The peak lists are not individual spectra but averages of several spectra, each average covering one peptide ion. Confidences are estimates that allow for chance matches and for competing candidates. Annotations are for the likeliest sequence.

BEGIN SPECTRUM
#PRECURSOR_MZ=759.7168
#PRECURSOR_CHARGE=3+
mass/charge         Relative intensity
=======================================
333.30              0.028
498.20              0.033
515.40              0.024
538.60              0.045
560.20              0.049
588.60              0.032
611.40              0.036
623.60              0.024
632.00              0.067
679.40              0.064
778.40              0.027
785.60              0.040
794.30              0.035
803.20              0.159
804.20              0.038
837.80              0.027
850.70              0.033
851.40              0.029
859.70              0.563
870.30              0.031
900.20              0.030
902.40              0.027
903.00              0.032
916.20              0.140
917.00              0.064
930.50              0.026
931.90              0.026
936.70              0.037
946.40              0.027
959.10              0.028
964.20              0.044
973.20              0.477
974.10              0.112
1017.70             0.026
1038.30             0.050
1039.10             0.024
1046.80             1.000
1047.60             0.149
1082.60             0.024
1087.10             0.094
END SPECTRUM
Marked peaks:
  632.00 y11^2
  803.20 y14^2 +QTL
  859.70 y15^2 +L
  916.20 y16^2 +I
  973.20 y17^2 +N
  1046.80 y18^2 +F
  333.30 b3 +NAF
  560.20 b5 +NI
  902.40 b8 +LQT
  930.50 y8-NH3
Ranked matches:
1. NAFNILQTLSVEDRDDALDK	probable
Mods: none | Formula: C97H157N27O36 | Matched intensity: 66% | Backbone bonds with an ion: 7 of 19 | Organism: Schizosaccharomyces pombe | Residues whose order the peaks leave open: N1-A2, Q7-T8, S10-K20

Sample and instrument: The biological material was derived from Schizosaccharomyces pombe. Fragmentation by CID. Fragment tolerance: 0.5 m/z.